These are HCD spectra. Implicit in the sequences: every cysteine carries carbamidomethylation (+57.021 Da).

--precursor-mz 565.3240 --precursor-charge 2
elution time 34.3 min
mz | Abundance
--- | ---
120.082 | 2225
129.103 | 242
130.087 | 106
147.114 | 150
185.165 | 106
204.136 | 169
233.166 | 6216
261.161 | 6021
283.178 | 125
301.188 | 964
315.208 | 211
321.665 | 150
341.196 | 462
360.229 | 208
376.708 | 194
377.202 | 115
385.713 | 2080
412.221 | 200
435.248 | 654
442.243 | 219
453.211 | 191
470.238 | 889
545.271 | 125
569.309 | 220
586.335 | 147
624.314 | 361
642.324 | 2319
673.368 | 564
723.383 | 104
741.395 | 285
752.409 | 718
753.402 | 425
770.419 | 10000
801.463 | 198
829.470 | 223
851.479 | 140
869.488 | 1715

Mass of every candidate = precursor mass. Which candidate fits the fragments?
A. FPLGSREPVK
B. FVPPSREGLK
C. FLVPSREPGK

C, which is FLVPSREPGK.

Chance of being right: 99%
Fragment ions:
770.419,y7
233.166,a2
261.161,b2
120.082,imm F
385.713,y7 2+
869.488,y8
301.188,y3
470.238,internal PSRE
752.409,y7-H2O
435.248,y8 2+
673.368,y6
341.196,internal PSR
624.314,internal PSREPG
129.103,y1-H2O
569.309,y5-NH3
360.229,b3
412.221,y4-H2O
376.708,y7-H2O 2+
204.136,y2
147.114,y1
586.335,y5
851.479,y8-H2O
283.178,y3-H2O
377.202,y7-NH3 2+
130.087,y1-NH3